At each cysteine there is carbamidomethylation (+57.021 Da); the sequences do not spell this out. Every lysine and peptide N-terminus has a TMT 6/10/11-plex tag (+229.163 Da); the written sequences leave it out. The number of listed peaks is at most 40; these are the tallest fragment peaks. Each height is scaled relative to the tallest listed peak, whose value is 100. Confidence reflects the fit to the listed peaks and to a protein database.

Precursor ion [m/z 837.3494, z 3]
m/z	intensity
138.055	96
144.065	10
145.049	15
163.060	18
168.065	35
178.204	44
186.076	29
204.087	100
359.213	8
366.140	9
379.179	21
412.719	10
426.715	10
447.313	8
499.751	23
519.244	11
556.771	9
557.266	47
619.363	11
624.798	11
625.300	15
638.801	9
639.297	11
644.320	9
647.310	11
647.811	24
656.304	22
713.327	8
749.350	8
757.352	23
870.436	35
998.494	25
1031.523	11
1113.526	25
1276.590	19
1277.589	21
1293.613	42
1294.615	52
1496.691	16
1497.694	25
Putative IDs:
* EAATGPN(HexNAc3Hex5)DS (strong, 90%)
Theoretical neutral mass: 2509.0164 Da; Precursor error: +4.0 ppm; Backbone bonds with an ion: 2 of 8; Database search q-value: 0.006; Protein match: Transcription factor Sp9 (Sp9, Q64HY3); Stretches of unproven order: A2-N7, D8-S9
Peak assignments: {"HexNAc fragment oxonium": 138.06, "HexNAc fragment oxonium": 144.07, "HexNAc-2H2O oxonium": 168.07, "HexNAc-H2O oxonium": 186.08, "HexNAc oxonium": 204.09, "b1": 359.21, "HexHexNAc oxonium": 366.14, "Y1++": 647.31, "b7": 870.44, "Y1": 1293.61, "Y1 isotope": 1294.62, "Y2": 1496.69, "Y2 isotope": 1497.69}

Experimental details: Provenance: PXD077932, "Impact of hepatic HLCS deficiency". The specimen is from Mus musculus. Conditions of this sample: run type: fraction series; material: liver; genotype: Hlcs floxed; time: 24 h fasted; tmt mix: eGFP-injected control and iCre-injected Hlcs liver knockout; fraction: 13. Enzyme: trypsin. The instrument was Orbitrap Fusion Lumos, and the fragmentation method was HCD.